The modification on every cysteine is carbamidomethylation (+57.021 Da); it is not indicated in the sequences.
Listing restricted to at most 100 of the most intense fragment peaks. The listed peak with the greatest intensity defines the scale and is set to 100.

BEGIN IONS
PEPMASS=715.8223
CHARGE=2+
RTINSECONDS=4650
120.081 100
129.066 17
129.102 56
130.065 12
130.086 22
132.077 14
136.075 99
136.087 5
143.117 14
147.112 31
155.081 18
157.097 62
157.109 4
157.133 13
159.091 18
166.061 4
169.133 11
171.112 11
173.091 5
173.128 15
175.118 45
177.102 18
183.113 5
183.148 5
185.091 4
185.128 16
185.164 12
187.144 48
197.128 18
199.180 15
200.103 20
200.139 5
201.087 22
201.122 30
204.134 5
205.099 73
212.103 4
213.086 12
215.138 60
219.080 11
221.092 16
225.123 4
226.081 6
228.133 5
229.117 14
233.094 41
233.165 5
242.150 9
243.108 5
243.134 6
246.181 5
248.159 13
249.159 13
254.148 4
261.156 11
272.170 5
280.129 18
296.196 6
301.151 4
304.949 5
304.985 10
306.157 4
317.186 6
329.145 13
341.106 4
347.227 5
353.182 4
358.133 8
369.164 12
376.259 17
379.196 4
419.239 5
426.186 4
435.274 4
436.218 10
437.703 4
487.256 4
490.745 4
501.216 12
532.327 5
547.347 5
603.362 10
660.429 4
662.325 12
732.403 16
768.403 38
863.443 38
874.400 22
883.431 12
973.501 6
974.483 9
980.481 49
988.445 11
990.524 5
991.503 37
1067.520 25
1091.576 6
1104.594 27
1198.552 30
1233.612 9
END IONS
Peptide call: TMMSPDGFEIFR
Conf.: 0.99
Not ruled out: none
Elemental formula: C63H95N15O19S2
Monoisotopic mass: 1429.6370 Da
Precursor error: -4.9 ppm
Bonds covered: 7 of 11
Organism: Mus musculus
Measured neutral mass: 1429.630 Da
Assigned peaks: 120.081 = Imm-F; 157.109 = y(1)-H2O; 175.118 = y(1); 205.099 = a(2); 233.094 = b(2); 435.274 = y(3); 490.745 = y(8)++; 768.403 = y(6); 883.431 = y(7); 980.481 = y(8); 1067.520 = y(9); 1198.552 = y(10)

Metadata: The sample analysed here came from Mus musculus. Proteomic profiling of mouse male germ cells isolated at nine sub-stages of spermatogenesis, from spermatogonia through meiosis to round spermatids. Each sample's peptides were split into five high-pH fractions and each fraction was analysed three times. The proteins were cleaved with trypsin. Setup: Q Exactive HF, HCD.